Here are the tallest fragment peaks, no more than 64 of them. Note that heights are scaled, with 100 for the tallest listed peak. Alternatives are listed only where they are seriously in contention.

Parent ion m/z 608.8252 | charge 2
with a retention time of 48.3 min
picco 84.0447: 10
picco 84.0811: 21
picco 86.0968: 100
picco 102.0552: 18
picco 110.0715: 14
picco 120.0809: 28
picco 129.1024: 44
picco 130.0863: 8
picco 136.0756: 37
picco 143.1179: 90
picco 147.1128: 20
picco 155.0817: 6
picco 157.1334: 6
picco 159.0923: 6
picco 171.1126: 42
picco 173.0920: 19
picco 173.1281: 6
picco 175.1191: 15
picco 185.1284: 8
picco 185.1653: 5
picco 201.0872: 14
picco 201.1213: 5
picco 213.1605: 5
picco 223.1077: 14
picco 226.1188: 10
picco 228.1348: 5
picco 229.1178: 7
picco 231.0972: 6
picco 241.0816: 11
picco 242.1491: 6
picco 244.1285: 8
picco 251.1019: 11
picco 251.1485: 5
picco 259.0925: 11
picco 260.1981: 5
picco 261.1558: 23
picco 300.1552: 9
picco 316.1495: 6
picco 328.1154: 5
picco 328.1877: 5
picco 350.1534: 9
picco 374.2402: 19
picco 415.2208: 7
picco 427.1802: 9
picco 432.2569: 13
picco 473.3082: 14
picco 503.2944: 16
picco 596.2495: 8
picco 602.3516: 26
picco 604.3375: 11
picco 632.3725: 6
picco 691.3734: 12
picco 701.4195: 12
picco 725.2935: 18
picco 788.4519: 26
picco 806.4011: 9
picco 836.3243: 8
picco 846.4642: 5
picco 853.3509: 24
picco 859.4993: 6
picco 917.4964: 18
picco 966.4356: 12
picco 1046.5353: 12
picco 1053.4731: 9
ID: GLEESVEVLNK
Probability correct: 99%
Also possible: n/a
Modifications: none | Calculated monoisotopic mass: 1215.6347 Da | Matched intensity: 60% | Cleavages seen: 9 of 10 | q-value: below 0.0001 | Neutral mass: 1215.636 Da
Fragment assignments:
  84.0447 immonium E-H2O
  84.0811 immonium K-NH3
  86.0968 immonium L/I
  102.0552 immonium E
  129.1024 y1-H2O
  130.0863 y1-NH3
  143.1179 a2
  147.1128 y1
  171.1126 b2
  185.1653 VL-CO internal
  201.1213 VE-CO internal
  213.1605 VL internal
  228.1348 LN internal
  229.1178 VE internal
  231.0972 EE-CO internal
  241.0816 EE-H2O internal
  244.1285 y2-NH3
  259.0925 EE internal
  261.1558 y2
  300.1552 b3
  316.1495 ESV internal
  328.1877 VEV internal
  374.2402 y3
  415.2208 SVEV internal
  473.3082 y4
  602.3516 y5
  701.4195 y6
  788.4519 y7
  917.4964 y8
  1046.5353 y9
Looks chimeric with: AELDKVSAGFDSTASGLR, 3+, precursor 608.64. Ions: y1 175.1191, b2 201.0872, y4 432.2569, y5 503.2944, y6 604.3375, y7 691.3734, y8 806.4011

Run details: Species: Maribacter sp. MAR_2009_72. Sample details: strain: MAR_2009_72 (DSM 29384); material: cells; medium: HaHa_100V with 0.3 g/L casamino acids; treatment: galactose; dose: 2 g/L; time: harvest at OD600 0.25. Enzymatic digestion was performed using trypsin. Spectra from Q Exactive HF, fragmentation method HCD.